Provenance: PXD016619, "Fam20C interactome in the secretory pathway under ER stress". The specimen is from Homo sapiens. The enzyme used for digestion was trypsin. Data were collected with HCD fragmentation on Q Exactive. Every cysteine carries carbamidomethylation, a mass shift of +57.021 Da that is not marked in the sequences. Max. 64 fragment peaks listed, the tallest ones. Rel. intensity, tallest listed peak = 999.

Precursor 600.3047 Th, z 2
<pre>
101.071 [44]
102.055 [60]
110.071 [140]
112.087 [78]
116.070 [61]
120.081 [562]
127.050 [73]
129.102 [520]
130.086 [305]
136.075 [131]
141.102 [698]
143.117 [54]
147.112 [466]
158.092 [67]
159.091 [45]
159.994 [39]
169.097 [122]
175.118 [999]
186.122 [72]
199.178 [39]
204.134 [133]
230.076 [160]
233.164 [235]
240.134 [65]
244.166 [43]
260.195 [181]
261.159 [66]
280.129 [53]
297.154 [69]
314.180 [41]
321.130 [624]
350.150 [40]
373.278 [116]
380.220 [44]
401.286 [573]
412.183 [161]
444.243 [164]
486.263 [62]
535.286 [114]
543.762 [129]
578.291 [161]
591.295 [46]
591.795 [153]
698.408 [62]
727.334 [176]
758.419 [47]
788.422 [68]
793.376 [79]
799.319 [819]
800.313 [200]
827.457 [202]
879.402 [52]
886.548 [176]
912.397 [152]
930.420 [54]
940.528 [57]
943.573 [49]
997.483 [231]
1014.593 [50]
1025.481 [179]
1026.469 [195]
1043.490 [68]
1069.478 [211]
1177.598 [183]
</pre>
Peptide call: IFEGTNDILR, carrying a sodium ion in place of a proton (+21.982 Da) at an undetermined site
Est. probability: 90%
Could also be: n/a
From protein: Very long-chain specific acyl-CoA dehydrogenase, mitochondrial (ACADVL, P49748); Protein positions: 460-469; Species: Homo sapiens; Precursor neutral mass: 1198.595 Da
Assignments: [(112.087, "R-17 immonium"), (120.081, "F immonium"), (158.092, "y1-17"), (175.118, "y1"), (233.164, "a2"), (261.159, "b2"), (401.286, "y3"), (412.183, "b3"), (543.762, "y9(2+)"), (591.295, "p-18(2+)"), (591.795, "p-17(2+)"), (788.422, "y7"), (799.319, "b7"), (912.397, "b8"), (1025.481, "b9")]